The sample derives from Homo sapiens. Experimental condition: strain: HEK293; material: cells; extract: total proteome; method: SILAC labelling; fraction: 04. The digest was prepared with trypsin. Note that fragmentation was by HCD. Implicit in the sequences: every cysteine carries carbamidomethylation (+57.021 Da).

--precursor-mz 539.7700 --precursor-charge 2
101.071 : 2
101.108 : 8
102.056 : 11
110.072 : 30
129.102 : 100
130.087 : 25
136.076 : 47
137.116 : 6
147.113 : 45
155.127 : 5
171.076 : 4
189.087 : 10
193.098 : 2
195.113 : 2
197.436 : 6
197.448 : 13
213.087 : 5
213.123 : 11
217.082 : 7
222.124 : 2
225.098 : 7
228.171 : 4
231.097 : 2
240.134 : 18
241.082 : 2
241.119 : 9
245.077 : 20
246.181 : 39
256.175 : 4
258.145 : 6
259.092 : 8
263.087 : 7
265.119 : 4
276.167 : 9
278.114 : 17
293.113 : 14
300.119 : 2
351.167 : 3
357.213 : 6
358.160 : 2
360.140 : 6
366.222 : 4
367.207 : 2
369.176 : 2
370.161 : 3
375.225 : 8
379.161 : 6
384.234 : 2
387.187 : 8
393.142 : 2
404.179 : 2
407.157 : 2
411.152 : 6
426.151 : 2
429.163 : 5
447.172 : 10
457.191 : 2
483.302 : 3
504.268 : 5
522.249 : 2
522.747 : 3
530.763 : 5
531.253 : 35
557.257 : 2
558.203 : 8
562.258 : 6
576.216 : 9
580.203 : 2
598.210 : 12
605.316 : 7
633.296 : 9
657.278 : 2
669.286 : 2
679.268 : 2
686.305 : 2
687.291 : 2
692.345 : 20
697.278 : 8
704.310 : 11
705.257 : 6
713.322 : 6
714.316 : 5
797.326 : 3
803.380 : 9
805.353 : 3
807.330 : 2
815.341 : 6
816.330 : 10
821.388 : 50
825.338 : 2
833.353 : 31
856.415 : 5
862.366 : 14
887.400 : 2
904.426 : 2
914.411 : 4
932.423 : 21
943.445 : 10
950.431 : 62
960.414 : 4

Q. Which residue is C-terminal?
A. It is lysine (K).

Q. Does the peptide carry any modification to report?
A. No modifications to list.

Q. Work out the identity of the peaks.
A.
* 147.113 = y_1
* 246.181 = y_2
* 375.225 = y_3
* 504.268 = y_4
* 605.316 = y_5
* 692.345 = y_6
* 821.388 = y_7
* 950.431 = y_8
* 258.145 = b_2
* 387.187 = b_3
* 704.310 = b_6
* 833.353 = b_7
* 932.423 = b_8
* 129.102 = y_1-H2O
* 130.087 = y_1-NH3
* 228.171 = y_2-H2O
* 357.213 = y_3-H2O
* 803.380 = y_7-H2O
* 240.134 = b_2-H2O
* 241.119 = b_2-NH3
* 369.176 = b_3-H2O
* 370.161 = b_3-NH3
* 457.191 = b_4-NH3
* 557.257 = b_5-H2O
* 686.305 = b_6-H2O
* 815.341 = b_7-H2O
* 816.330 = b_7-NH3
* 914.411 = b_8-H2O
* 101.108 = a_1
* 805.353 = a_7
* 904.426 = a_8
* 530.763 = prec-H2O++
* 531.253 = prec-NH3++
* 171.076 = int ST-H2O
* 189.087 = int ST
* 213.087 = int TE-H2O
* 217.082 = int ES
* 231.097 = int TE
* 241.082 = int EE-H2O
* 259.092 = int EE
* 358.160 = int EEV
* 360.140 = int TEE
* 447.172 = int EEST
* 102.056 = Imm-E

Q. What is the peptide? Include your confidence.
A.
1) KEESTEEVK, 90%

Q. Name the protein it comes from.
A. Peptidyl-prolyl cis-trans isomerase FKBP7 (FKBP7, Q9Y680), residues 28 to 36.